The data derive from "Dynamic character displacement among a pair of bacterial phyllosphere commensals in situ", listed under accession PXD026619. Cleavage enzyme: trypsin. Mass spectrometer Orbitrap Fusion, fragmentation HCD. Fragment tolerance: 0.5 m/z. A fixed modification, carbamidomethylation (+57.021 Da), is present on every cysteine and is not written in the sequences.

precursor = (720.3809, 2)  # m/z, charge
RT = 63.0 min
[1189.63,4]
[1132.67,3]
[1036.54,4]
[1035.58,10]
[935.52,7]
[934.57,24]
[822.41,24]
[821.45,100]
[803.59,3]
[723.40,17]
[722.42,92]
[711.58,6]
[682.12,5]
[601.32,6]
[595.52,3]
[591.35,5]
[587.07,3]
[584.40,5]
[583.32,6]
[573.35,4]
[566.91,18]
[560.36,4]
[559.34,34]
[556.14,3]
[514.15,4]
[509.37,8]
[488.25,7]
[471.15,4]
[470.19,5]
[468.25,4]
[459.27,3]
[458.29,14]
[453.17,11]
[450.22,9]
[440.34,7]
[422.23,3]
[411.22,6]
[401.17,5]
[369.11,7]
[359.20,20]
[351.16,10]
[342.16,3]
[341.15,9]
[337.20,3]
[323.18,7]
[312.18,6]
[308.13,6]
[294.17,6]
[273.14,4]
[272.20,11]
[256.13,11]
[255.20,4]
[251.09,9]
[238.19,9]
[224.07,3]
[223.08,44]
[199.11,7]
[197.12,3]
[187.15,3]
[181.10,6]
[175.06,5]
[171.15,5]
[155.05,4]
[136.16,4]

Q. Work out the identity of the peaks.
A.
- y1 +R, 175.06
- y2 +P, 272.20
- y3 +S, 359.20
- y4 +V, 458.29
- y5 +T, 559.34
- y6 +Y, 722.42
- y7 +V, 821.45
- y7++, 411.22
- y8 +I, 934.57
- y9 +T, 1035.58
- y10 +P, 1132.67
- y10++, 566.91
- y11 +G, 1189.63
- y11++, 595.52
- b2 +SY, 251.09
- b3 +G, 308.13
- y2-NH3, 255.20
- y3-H2O, 341.15
- y4-H2O, 440.34
- b5-H2O, 488.25
- b6-H2O, 601.32
- a2, 223.08
- a6, 591.35
- p-H2O++, 711.58
- Y immonium, 136.16
- y4 M+1, 459.27
- y5 M+1, 560.36
- y6 M+1, 723.40
- y7 M+1, 822.41
- y8 M+1, 935.52
- y9 M+1, 1036.54

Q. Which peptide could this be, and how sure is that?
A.
1. SYGPTIVYTVSPR [very high, 99%]

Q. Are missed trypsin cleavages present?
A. There are none.

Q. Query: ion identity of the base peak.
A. Peak m/z 821.45 -> y7: the last 7 residues (VYTVSPR), charge 1+.